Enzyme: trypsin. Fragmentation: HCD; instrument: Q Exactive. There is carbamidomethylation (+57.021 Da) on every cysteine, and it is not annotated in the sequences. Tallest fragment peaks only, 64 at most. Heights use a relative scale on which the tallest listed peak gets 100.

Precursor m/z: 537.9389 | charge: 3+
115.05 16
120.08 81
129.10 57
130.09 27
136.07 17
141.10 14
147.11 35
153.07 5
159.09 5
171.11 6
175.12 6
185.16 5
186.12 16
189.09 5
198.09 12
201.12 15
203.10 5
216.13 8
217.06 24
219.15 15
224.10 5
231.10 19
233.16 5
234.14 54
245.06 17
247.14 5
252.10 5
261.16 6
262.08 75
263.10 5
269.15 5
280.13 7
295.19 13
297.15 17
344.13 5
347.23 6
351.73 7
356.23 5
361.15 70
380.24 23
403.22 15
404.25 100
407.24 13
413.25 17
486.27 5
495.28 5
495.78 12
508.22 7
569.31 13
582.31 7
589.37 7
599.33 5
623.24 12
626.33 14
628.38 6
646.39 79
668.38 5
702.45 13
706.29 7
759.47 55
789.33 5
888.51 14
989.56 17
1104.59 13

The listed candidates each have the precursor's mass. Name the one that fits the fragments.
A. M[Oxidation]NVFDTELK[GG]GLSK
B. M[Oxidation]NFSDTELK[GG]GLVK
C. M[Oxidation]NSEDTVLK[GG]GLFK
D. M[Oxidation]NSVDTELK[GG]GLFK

A

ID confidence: 99%
Peak identities:
120.08: F immonium
129.10: y_1-H2O
130.09: y_1-NH3
147.11: y_1
171.11: int(GL)
198.09: b_2-CH4SO
201.12: int(LS)
203.10: int(TE-CO)
216.13: y_2-H2O
219.15: int(VF-CO)
231.10: int(TE)
234.14: y_2
245.06: b_2-NH3
247.14: int(VF)
262.08: b_2
263.10: int(FD)
297.15: b_3-CH4SO
344.13: b_3-NH3
347.23: y_3
356.23: int(LK[GG])
361.15: b_3
380.24: y_6²⁺
404.25: y_4
413.25: int(LK[GG]G)
486.27: y_8-H2O²⁺
495.28: y_8²⁺
508.22: b_4
623.24: b_5
626.33: y_10²⁺
628.38: y_5-H2O
646.39: y_5
706.29: b_6-H2O
759.47: y_6
888.51: y_7
989.56: y_8
1104.59: y_9